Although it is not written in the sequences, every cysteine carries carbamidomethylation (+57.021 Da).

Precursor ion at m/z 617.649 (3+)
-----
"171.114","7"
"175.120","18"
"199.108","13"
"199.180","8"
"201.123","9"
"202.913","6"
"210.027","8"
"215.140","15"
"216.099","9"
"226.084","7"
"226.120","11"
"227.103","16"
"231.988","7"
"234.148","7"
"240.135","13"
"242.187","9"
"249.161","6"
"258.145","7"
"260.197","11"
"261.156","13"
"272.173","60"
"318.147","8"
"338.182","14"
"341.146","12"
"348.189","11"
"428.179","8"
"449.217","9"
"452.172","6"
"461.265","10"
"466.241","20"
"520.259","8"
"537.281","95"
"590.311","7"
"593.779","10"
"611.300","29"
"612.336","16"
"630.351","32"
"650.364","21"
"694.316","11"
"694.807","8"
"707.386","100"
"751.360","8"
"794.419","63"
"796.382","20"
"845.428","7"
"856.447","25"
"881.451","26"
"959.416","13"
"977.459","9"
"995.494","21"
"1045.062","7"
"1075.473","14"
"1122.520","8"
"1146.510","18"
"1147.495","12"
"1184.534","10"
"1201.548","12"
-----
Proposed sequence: IKGETTPENSSGLAQYR
Confidence: 0.99
Elemental formula: C78H127N23O29; Calculated mass: 1849.9170 Da; Cleavages seen: 11 of 16; Measured neutral mass: 1849.925 Da
Assigned peaks: int. GL (171.114); y1 (175.120); int. TP (199.108); int. PE (227.103); int. SGL-H2O (240.135); b2 (242.187); int. SGL (258.145); y2 (338.182); int. PEN (341.146); int. PENS (428.179); y3-NH3 (449.217); y3 (466.241); y4-NH3 (520.259); y4 (537.281); y11^2 (611.300); b6-H2O (612.336); b6 (630.351); y5 (650.364); y6 (707.386); y7 (794.419); y15-H2O^2 (796.382); b8 (856.447); y8 (881.451); y9 (995.494)

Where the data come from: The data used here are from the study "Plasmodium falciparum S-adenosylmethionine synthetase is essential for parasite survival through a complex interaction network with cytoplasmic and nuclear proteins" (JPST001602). Experimental condition: organism: Plasmodium falciparum; strain: NF54; extract: streptavidin pull-down of biotinylated proteins; method: nanoLC-MS/MS Orbitrap Exploris 480 DDA positive mode. Protease: trypsin. Peptides were fragmented with HCD.